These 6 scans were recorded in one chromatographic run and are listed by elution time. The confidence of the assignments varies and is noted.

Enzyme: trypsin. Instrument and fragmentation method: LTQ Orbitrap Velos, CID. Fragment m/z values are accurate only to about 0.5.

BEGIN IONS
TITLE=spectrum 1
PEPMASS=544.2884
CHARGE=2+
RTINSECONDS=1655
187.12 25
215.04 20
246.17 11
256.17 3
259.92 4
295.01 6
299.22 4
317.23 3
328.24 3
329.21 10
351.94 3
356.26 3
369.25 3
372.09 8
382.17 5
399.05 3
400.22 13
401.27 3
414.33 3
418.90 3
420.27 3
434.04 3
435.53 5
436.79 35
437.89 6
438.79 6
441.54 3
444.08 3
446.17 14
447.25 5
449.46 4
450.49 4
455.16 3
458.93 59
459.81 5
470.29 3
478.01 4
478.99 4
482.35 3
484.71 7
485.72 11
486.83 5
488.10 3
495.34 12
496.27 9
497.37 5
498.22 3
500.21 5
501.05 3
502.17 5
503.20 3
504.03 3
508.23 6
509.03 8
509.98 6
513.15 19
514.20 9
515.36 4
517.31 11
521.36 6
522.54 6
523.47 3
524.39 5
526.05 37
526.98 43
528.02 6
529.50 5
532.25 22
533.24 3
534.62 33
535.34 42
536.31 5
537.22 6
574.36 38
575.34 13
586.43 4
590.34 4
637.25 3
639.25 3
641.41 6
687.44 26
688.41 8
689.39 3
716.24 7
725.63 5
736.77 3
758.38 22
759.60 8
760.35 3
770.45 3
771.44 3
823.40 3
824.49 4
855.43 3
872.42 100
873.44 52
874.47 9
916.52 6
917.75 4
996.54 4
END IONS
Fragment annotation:
* 187.12 = a2
* 215.04 = b2
* 246.17 = y2
* 317.23 = y3
* 329.21 = b3
* 382.17 = b4-H2O
* 400.22 = b4
* 401.27 = b4 isotope
* 436.79 = y8++
* 446.17 = y4
* 447.25 = y4 isotope
* 495.34 = b5-H2O
* 513.15 = b5
* 534.62 = precursor-H2O++
* 574.36 = y5
* 575.34 = y5 isotope
* 641.41 = b6
* 687.44 = y6
* 688.41 = y6 isotope
* 758.38 = y7
* 770.45 = b7
* 823.40 = b8-H2O
* 824.49 = b8-NH3
* 855.43 = y8-NH3
* 872.42 = y8
* 873.44 = y8 isotope
Ranked matches:
1) TINAIQEAAR with an M+1 precursor | fairly high

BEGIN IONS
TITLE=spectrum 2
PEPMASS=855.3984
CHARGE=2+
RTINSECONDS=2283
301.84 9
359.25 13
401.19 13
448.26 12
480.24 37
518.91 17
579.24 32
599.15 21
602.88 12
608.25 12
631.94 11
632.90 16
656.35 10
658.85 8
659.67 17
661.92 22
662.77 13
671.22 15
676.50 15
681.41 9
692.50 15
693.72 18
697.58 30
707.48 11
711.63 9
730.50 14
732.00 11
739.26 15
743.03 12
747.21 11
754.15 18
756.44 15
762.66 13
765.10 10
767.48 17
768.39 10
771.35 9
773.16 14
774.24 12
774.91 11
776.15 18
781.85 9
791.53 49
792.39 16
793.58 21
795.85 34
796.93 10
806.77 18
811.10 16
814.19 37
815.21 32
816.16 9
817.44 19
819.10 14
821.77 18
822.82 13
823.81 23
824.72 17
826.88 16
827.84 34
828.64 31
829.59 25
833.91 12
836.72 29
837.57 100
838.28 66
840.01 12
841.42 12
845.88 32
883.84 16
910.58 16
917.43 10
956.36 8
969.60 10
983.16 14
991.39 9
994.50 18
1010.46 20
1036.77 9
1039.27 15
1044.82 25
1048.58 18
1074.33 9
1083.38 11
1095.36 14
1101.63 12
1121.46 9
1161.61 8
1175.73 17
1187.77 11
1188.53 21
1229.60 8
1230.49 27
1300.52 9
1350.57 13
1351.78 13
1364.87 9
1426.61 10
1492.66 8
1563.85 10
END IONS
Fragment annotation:
* 359.25 = b3
* 480.24 = y4
* 579.24 = y5
* 692.50 = y6
* 845.88 = precursor-H2O++
* 956.36 = y8
* 1229.60 = b11
* 1300.52 = b12
* 1350.57 = y12
Ranked matches:
1) TQEYSGSTYLVASM[Oxidation]R with an M+1 precursor | high

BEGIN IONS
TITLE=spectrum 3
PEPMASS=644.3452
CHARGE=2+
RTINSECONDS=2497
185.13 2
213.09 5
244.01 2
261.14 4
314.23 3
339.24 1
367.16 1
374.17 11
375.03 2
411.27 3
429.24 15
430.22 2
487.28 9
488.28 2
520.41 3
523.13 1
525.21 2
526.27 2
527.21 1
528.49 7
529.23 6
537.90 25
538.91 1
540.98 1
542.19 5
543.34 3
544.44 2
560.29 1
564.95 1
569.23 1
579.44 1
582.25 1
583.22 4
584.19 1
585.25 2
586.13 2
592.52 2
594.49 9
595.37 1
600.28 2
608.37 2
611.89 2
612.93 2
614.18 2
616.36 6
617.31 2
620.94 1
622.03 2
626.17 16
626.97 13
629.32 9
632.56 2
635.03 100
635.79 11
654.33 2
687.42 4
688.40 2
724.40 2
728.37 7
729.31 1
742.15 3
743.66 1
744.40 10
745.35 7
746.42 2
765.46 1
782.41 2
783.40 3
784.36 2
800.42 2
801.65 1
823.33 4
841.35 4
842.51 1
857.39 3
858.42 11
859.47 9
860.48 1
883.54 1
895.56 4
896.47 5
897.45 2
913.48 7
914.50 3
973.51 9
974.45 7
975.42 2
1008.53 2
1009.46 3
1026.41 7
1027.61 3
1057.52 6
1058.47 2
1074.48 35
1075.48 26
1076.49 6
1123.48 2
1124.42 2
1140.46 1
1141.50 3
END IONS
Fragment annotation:
* 213.09 = b2
* 314.23 = b3
* 411.27 = b4-H2O
* 429.24 = b4
* 430.22 = b4 isotope
* 526.27 = b5-NH3
* 583.22 = b6-NH3
* 584.19 = b6-NH3 isotope
* 635.03 = precursor-H2O++
* 654.33 = b7-NH3
* 728.37 = y7-NH3
* 729.31 = y7-NH3 isotope
* 783.40 = b8-NH3
* 784.36 = b8-NH3 isotope
* 841.35 = y8-H2O
* 842.51 = y8-H2O isotope
* 859.47 = y8
* 860.48 = y8 isotope
* 895.56 = b9-H2O
* 896.47 = b9-NH3
* 897.45 = b9-NH3 isotope
* 913.48 = b9
* 914.50 = b9 isotope
* 1009.46 = b10-NH3
* 1026.41 = b10
* 1027.61 = b10 isotope
* 1057.52 = y10-H2O
* 1075.48 = y10
* 1076.49 = y10 isotope
* 1123.48 = b11-H2O
* 1141.50 = b11
Ranked matches:
1) VLTDNGAEILN[Deamidated]K | low
2) VLTDN[Deamidated]GAEILNK | very low
3) VLTDNGAEILNK with an M+1 precursor | very low

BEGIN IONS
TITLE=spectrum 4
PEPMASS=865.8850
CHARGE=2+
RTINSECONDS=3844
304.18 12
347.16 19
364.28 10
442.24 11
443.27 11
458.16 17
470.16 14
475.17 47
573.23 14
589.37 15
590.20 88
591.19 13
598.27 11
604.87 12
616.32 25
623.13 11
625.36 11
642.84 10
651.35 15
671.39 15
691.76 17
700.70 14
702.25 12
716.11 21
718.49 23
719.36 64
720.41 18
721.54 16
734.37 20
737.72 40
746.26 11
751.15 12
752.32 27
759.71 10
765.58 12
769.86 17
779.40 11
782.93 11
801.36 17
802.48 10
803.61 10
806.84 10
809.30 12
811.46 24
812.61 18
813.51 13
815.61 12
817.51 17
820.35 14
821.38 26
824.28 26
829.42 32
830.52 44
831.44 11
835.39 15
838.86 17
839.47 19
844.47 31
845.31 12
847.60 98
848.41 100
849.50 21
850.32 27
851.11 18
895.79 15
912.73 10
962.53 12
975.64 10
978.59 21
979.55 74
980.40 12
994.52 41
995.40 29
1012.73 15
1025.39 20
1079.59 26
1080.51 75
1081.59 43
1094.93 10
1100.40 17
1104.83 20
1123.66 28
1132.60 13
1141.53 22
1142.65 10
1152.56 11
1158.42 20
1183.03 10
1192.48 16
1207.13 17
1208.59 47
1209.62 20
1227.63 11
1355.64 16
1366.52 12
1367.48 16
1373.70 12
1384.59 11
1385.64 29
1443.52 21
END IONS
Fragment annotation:
* 347.16 = y3
* 458.16 = y4-NH3
* 475.17 = y4
* 573.23 = y5-NH3
* 590.20 = y5
* 591.19 = y5 isotope
* 604.87 = y10++
* 651.35 = b6
* 702.25 = y6-NH3
* 719.36 = y6
* 720.41 = y6 isotope
* 734.37 = b7-H2O
* 752.32 = b7
* 979.55 = y8
* 980.40 = y8 isotope
* 994.52 = b9-H2O
* 995.40 = b9-H2O isotope
* 1080.51 = y9
* 1081.59 = y9 isotope
* 1141.53 = b10
* 1142.65 = b10 isotope
* 1208.59 = y10
* 1209.62 = y10 isotope
* 1355.64 = y11
* 1366.52 = b12-H2O
* 1384.59 = b12
Ranked matches:
1) SSNSFQTLFEN[Deamidated]QN[Deamidated]GR | medium
2) SSNSFQTLFENQ[Deamidated]N[Deamidated]GR | very low

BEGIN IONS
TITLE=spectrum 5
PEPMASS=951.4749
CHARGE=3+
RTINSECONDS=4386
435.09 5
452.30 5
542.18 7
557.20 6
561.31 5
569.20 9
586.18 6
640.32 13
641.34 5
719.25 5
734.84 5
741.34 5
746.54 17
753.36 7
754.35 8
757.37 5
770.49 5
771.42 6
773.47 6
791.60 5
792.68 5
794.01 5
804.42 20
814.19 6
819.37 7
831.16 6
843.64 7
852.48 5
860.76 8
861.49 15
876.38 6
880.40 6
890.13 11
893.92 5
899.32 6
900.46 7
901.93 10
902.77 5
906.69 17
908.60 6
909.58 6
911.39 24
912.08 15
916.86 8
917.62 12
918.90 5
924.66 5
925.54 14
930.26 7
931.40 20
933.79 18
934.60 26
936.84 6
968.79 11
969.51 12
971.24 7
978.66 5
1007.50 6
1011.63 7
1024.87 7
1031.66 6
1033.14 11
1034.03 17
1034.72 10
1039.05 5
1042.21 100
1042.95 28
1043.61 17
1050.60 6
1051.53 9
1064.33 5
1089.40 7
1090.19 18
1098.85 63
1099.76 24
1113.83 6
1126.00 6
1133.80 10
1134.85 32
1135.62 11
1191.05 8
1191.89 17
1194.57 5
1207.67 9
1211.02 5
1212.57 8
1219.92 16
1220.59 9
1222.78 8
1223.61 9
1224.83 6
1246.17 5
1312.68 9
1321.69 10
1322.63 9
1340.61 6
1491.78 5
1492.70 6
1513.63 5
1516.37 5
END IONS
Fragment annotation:
* 569.20 = b6-NH3
* 586.18 = b6
* 640.32 = b7-NH3 or y18-H2O+++
* 746.54 = y14++
* 753.36 = b8-NH3
* 770.49 = b8
* 804.42 = y15++
* 860.76 = y16++
* 880.40 = y7
* 900.46 = b9-NH3
* 901.93 = b18++
* 911.39 = y17++
* 917.62 = b9
* 968.79 = y18++
* 1031.66 = b10
* 1033.14 = y19-H2O++
* 1042.21 = y19++
* 1050.60 = y9
* 1098.85 = y20++
* 1191.05 = y22++
* 1219.92 = y23++
* 1222.78 = y11
* 1312.68 = y25++
* 1321.69 = y12
* 1322.63 = y12 isotope
* 1491.78 = y14
* 1492.70 = y14 isotope
Ranked matches:
1) LDDAGNALFNTNN[Deamidated]GIVTAGLQIEHPEK | fairly high

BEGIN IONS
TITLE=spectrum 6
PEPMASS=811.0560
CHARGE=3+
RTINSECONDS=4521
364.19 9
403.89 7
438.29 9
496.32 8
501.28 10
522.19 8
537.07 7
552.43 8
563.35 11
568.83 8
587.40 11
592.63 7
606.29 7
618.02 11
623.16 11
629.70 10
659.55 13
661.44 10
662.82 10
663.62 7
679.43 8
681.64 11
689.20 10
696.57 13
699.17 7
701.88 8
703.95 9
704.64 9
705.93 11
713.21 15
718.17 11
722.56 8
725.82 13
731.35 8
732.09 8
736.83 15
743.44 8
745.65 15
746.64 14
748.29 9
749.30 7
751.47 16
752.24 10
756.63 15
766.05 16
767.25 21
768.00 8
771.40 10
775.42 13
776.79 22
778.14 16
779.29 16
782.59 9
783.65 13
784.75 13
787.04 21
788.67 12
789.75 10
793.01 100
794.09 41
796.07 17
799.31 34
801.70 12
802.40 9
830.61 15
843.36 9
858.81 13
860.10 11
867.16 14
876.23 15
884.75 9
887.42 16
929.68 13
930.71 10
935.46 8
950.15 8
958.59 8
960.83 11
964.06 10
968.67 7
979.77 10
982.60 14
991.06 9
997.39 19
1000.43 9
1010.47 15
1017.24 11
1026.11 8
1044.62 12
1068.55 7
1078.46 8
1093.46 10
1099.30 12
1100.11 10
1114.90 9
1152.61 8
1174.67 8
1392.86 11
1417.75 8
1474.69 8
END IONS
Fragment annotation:
* 364.19 = b3
* 438.29 = y4
* 679.43 = y6
* 743.44 = y13++ or a6
* 751.47 = b13++
* 771.40 = b6
* 787.04 = y14++
* 830.61 = y15++
* 960.83 = y17++
* 1068.55 = y19-H2O++
* 1099.30 = b19++
* 1174.67 = b10
Ranked matches:
1) FESFFLSSTQAQQSYLQGFSK with an M+1 precursor | low
2) FESFFLSSTQAQQSYLQ[Deamidated]GFSK | very low
3) FESFFLSSTQAQQ[Deamidated]SYLQGFSK | very low
4) FESFFLSSTQAQ[Deamidated]QSYLQGFSK | very low